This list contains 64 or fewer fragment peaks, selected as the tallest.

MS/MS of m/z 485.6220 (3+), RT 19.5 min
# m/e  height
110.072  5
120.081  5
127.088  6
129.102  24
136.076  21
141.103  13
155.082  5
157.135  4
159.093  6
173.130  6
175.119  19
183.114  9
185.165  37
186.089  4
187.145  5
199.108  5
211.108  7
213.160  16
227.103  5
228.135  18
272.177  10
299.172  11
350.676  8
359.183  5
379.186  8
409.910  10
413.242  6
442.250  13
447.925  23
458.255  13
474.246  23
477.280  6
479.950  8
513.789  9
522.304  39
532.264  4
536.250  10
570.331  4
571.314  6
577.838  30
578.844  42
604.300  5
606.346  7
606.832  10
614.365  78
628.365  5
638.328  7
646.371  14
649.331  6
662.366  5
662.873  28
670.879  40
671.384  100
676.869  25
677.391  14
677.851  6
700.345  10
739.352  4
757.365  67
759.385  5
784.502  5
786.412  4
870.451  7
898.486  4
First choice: LNALKEELNRVR
Posterior probability: 99%
Also possible: n/a
Modified residues: none
Elemental formula: C62H111N21O19
Monoisotopic mass: 1453.8365 Da
Error: +5.3 ppm
Matched intensity: 43%
Bonds covered: 6 of 11
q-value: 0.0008
Protein: Uncharacterized conserved protein YlxW, UPF0749 family (SAMN02745219_00642, A0A1M6CE50)
Location: 82-93
Measured neutral mass: 1453.844 Da
Residues whose order the peaks leave open: E6-V11
Peak annotations:
- 175.119: y1
- 186.089: NA internal
- 211.108: b2-17
- 228.135: b2
- 299.172: b3
- 409.910: y10^3
- 447.925: y11^3
- 458.255: y7^2
- 479.950: p-17^3
- 513.789: y8-17^2
- 522.304: y8^2
- 570.331: y9-17^2
- 578.844: y9^2
- 614.365: y10^2
- 662.873: y11-17^2
- 671.384: y11^2

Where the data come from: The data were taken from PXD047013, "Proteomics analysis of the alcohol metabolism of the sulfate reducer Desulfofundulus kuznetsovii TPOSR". This one is from Desulfofundulus sp. TPOSR. Experimental condition: strain: TPOSR (DSM 110707); genome: GCF_011393055.1; material: cells; treatment: lactate (20 mM) as electron donor; time: mid-exponential phase. Peptides were produced with trypsin as the protease. Which instrument and fragmentation? Orbitrap Exploris 480 and HCD.